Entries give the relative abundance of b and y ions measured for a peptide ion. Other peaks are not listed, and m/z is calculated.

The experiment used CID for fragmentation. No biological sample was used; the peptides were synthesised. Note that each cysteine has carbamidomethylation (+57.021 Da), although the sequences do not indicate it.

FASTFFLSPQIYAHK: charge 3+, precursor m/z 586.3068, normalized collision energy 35
219.113	9	b2+
284.172	1	y2+
306.145	2	b3+
316.182	1	y5++
355.209	1	y3+
380.211	1	y6++
407.193	1	b4+
428.737	6	y7++
472.253	4	y8++
518.272	3	y4+
528.795	5	y9++
554.261	2	b5+
602.330	15	y10++
631.356	1	y5+
675.864	11	y11++
701.329	1	b6+
726.388	11	y12++
759.415	1	y6+
769.904	100	y13++
805.422	9	y14++
805.904	9	b14++
814.413	1	b7+
856.468	3	y7+
901.445	1	b8+
943.500	2	y8+
998.498	1	b9+
1056.584	1	y9+
1126.557	1	b10+
1203.652	1	y10+
1239.641	1	b11+
1350.720	1	y11+
1473.741	1	b13+

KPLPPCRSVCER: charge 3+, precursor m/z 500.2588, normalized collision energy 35
170.123	1	b3++
175.119	1	y1+
218.650	1	b4++
226.155	2	b2+
267.176	1	b5++
282.134	1	y4++
304.162	1	y2+
339.239	2	b3+
347.191	1	b6++
403.701	1	y6++
425.242	3	b7++
436.292	1	b4+
464.192	2	y3+
468.758	1	b8++
518.292	1	b9++
532.242	3	y8++
533.345	1	b5+
563.261	1	y4+
580.769	40	y9++
598.307	1	b10++
637.311	16	y10++
650.293	1	y5+
662.829	5	b11++
685.837	100	y11++
693.375	1	b6+
806.394	1	y6+
849.476	1	b7+
1160.530	1	y9+

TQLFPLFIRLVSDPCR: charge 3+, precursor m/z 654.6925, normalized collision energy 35
230.114	7	b2+
274.118	1	y4++
343.198	6	b3+
367.169	1	y6++
432.202	6	y3+
490.266	4	b4+
501.761	1	y8++
547.229	1	y4+
558.303	2	y9++
587.319	1	b5+
615.374	3	b10++
631.837	2	y10++
634.261	5	y5+
688.379	1	y11++
700.403	1	b6+
708.424	1	b12++
733.330	1	y6+
736.906	42	y12++
765.938	2	b13++
810.440	43	y13++
814.464	1	b14++
846.414	1	y7+
847.471	1	b7+
866.982	100	y14++
894.479	1	b15++
960.555	1	b8+
1002.515	1	y8+
1115.599	1	y9+
1116.656	1	b9+
1229.740	1	b10+
1262.667	1	y10+

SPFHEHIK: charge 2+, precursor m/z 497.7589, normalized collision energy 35
147.113	10	y1+
185.092	12	b2+
235.113	3	b4++
260.197	24	y2+
299.635	2	b5++
332.160	28	b3+
332.182	28	y5++
368.164	9	b6++
397.256	37	y3+
405.716	100	y6++
424.706	15	b7++
454.243	64	y7++
469.219	59	b4+
526.298	33	y4+
598.262	48	b5+
663.357	66	y5+
735.321	56	b6+
810.426	30	y6+
848.405	97	b7+
907.478	2	y7+

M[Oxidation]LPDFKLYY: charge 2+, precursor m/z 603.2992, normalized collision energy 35
182.081	4	y1+
261.127	21	b2+
345.145	6	y2+
358.180	1	b3+
374.689	1	b6++
431.231	1	b7++
458.229	1	y3+
473.206	10	b4+
473.239	10	y7++
512.762	12	b8++
529.781	1	y8++
586.324	2	y4+
620.275	2	b5+
733.392	3	y5+
748.370	2	b6+
848.419	2	y6+
861.454	9	b7+
945.472	100	y7+
1024.517	20	b8+
1058.556	1	y8+

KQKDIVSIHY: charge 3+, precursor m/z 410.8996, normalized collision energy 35
129.084	14	b2++
160.074	1	y2++
182.081	55	y1+
193.132	1	b3++
250.645	8	b4++
257.161	3	b2+
260.132	3	y4++
307.187	13	b5++
309.666	16	y5++
319.140	25	y2+
356.721	33	b6++
366.208	8	y6++
385.256	5	b3+
432.224	7	y3+
456.779	4	b8++
487.769	5	y8++
519.256	100	y4+
525.309	45	b9++
551.798	9	y9++
613.367	7	b5+
618.325	36	y5+
712.435	2	b6+
731.409	6	y6+
846.436	1	y7+
912.551	1	b8+

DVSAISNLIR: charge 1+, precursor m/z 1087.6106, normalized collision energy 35
373.172	1	b4+
401.287	1	y3+
486.256	2	b5+
515.330	2	y4+
573.288	1	b6+
602.362	2	y5+
687.331	1	b7+
715.446	2	y6+
786.483	3	y7+
800.415	8	b8+
873.515	4	y8+
913.499	1	b9+
972.584	100	y9+

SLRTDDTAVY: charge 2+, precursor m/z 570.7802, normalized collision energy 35
182.081	18	y1+
201.123	1	b2+
281.150	18	y2+
287.153	1	b5++
352.187	1	y3+
357.224	3	b3+
395.190	1	b7++
430.709	15	b8++
453.234	3	y4+
458.272	5	b4+
470.722	12	y8++
480.243	100	b9++
527.264	2	y9++
573.299	1	b5+
683.288	1	y6+
688.326	3	b6+
784.336	2	y7+
789.374	3	b7+
860.411	61	b8+
940.437	2	y8+
959.479	48	b9+
1053.521	1	y9+

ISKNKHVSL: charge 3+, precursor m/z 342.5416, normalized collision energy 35
110.071	1	H immonium
132.102	4	y1+
165.113	1	b3++
201.123	3	b2+
219.134	4	y2+
222.134	1	b4++
228.134	1	y4++
286.182	1	b5++
318.202	1	y3+
349.203	1	y6++
354.711	1	b6++
404.245	7	b7++
413.251	10	y7++
443.261	1	b4+
447.761	24	b8++
455.261	2	y4+
456.767	100	y8++
571.356	1	b5+
583.356	1	y5+
697.399	1	y6+
708.415	1	b6+

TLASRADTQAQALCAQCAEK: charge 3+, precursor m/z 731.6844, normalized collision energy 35
254.115	2	y4++
265.158	1	b5++
276.155	10	y2+
286.176	3	b3+
318.145	2	y5++
347.193	10	y3+
358.190	2	b7++
373.208	2	b4+
408.714	6	b8++
433.678	15	y7++
490.220	25	y8++
507.223	42	y4+
508.262	11	b10++
525.739	6	y9++
529.309	4	b5+
572.291	27	b11++
589.768	8	y10++
600.346	17	b6+
607.810	100	b12++
625.287	14	y11++
635.282	31	y5+
664.352	41	b13++
689.316	8	y12++
706.319	32	y6+
715.373	15	b7+
744.367	15	b14++
779.886	23	b15++
797.353	2	y14++
816.421	8	b8+
832.872	3	y15++
843.915	54	b16++
866.349	80	y7+
910.923	2	y16++
923.930	9	b17++
944.480	14	b9+
954.439	6	y17++
959.449	11	b18++
979.434	41	y8+
989.957	10	y18++
1015.517	21	b10+
1046.499	5	y19++
1050.471	27	y9+
1143.575	15	b11+
1178.529	6	y10+
1214.612	12	b12+
1249.566	4	y11+
1327.696	13	b13+
1487.727	1	b14+

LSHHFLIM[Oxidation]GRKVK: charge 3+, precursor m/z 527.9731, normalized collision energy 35
201.123	6	b2+
238.124	1	b4++
246.181	3	y2+
294.203	2	y5++
338.182	13	b3+
368.200	11	b6++
374.276	5	y3+
424.263	18	y7++
424.742	18	b7++
475.241	17	b4+
480.805	24	y8++
498.260	20	b8++
530.377	1	y4+
554.339	36	y9++
587.399	10	y5+
622.310	13	b5+
622.868	100	y10++
668.869	23	b11++
691.398	37	y11++
718.403	32	b12++
734.434	13	y6+
734.914	13	y12++
735.394	17	b6+
847.518	2	y7+
848.478	8	b7+
960.602	1	y8+
995.513	1	b8+
1052.535	1	b9+
1107.671	1	y9+
1208.636	1	b10+
1244.730	1	y10+